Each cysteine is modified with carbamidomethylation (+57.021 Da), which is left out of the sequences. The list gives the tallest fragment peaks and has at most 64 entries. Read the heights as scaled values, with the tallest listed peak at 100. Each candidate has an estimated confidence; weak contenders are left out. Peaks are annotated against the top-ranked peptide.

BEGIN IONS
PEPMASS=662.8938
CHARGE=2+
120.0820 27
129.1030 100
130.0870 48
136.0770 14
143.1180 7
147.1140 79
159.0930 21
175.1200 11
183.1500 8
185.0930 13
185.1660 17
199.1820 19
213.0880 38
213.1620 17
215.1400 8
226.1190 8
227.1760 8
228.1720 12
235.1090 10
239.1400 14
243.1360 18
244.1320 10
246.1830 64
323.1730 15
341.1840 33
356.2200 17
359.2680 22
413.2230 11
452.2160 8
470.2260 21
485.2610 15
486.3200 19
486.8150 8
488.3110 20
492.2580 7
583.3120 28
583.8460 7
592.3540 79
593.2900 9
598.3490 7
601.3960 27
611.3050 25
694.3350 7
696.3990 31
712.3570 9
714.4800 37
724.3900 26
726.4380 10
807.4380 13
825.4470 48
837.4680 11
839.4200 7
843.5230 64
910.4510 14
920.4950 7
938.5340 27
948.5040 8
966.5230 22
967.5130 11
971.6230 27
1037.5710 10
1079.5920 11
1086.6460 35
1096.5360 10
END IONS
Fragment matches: 129.1030 [y1-H2O], 130.0870 [y1-NH3], 147.1140 [y1], 185.0930 [int. PD-CO], 185.1660 [int. IV-CO], 199.1820 [int. IL-CO], 213.0880 [int. PD], 213.1620 [int. IV], 215.1400 [int. EI-CO], 227.1760 [int. IL], 228.1720 [y2-H2O], 239.1400 [b2], 243.1360 [int. EI], 244.1320 [int. DK], 246.1830 [y2], 341.1840 [int. PDK], 356.2200 [int. EIL], 359.2680 [y3], 470.2260 [int. PDKE], 485.2610 [int. EILE], 486.3200 [y8²⁺], 488.3110 [y4], 583.3120 [a5], 583.8460 [y10-NH3²⁺], 592.3540 [y10²⁺], 593.2900 [b5-H2O], 601.3960 [y5], 611.3050 [b5], 696.3990 [a6], 714.4800 [y6], 724.3900 [b6], 837.4680 [b7], 843.5230 [y7], 948.5040 [b8-H2O], 966.5230 [b8], 971.6230 [y8], 1079.5920 [b9], 1086.6460 [y9]
Suggested sequence: [+27.9949]-IPDKEILEIVK - probable, 85%
Modifications: formylation on the N-terminus
Elemental formula: C61H105N13O19
Monoisotopic mass: 1323.7650 Da
Matched intensity: 76%
Measured neutral mass: 1323.773 Da
Stretches of unproven order: none

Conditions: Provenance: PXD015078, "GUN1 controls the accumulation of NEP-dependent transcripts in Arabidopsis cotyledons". The origin of the sample is Arabidopsis thaliana. Sample details: strain: Col-0; genotype: wild type; material: seedlings (cotyledons); treatment: lincomycin; time: 6 days after sowing; extract: soluble protein fraction. Protease for the digest: trypsin. Measured on Q Exactive.